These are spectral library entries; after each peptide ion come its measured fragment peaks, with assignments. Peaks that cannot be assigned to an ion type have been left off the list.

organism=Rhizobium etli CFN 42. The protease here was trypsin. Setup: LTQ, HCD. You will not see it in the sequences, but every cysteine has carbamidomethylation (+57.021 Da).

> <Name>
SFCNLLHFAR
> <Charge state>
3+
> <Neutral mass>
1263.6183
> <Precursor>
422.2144
207.1138 [999] [a2] 530.2853 [510] [y4] 175.1199 [480] [y1] 120.0815 [357] [Imm-F] 643.3708 [298] [y5]
393.2265 [247] [y3] 515.7694 [205] [y8^2+] 133.0438 [179] [Imm-C(cam)] 388.1669 [162] [internal-CNL] 756.4546 [135] [y6]
110.0719 [131] [Imm-H] 265.6468 [127] [y4^2+] 507.2562 [124] [y8-NH3^2+] 870.4998 [83] [y7] 246.1572 [77] [y2]
158.0933 [60] [y1-NH3] 235.1086 [53] [b2] 322.1894 [47] [y5^2+] 364.2338 [47] [internal-LLH]
//
Estimated probability: 99%